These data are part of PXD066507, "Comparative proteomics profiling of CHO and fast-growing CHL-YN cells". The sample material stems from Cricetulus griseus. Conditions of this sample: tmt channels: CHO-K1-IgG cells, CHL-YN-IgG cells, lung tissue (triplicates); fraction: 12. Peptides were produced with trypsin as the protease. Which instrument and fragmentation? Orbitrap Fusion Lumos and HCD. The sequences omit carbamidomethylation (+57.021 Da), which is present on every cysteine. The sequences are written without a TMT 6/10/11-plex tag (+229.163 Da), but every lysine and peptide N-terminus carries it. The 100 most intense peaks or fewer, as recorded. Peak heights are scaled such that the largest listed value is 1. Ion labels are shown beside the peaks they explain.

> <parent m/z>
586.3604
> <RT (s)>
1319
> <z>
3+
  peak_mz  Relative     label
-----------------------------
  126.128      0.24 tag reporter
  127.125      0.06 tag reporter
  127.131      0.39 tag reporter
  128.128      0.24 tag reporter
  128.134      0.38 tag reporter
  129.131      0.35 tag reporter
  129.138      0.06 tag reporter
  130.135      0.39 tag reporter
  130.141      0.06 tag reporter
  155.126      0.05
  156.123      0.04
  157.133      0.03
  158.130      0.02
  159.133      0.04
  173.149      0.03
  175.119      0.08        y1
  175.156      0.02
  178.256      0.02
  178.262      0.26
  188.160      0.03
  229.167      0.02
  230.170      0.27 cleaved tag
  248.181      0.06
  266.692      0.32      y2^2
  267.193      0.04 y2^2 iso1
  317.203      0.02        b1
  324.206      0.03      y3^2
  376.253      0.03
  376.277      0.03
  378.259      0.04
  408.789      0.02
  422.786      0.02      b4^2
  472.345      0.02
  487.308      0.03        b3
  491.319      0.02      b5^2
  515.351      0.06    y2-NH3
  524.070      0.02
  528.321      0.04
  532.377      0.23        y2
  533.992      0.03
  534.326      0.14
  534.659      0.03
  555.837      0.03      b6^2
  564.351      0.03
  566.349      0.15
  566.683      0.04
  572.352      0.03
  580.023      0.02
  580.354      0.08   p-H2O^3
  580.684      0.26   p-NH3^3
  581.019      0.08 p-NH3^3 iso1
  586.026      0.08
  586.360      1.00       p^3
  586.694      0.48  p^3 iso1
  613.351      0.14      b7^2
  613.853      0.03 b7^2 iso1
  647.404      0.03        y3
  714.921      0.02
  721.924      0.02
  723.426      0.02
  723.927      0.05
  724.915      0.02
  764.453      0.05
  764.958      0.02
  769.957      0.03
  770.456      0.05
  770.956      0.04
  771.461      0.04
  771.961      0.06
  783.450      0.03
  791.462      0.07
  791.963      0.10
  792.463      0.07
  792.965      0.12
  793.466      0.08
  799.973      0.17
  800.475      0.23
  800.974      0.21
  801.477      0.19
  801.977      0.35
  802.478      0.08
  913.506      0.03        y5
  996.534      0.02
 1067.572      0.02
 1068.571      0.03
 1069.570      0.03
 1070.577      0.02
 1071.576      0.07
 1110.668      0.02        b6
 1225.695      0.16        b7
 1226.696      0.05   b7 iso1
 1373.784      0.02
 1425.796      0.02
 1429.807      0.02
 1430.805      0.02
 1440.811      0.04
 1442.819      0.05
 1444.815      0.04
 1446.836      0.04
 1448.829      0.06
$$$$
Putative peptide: SGLKHEDKR (confidence 99%)
Modifications: only the fixed ones; Chemical formula: C68[13C]12H136N19[15N]3O21; Explained intensity: 59%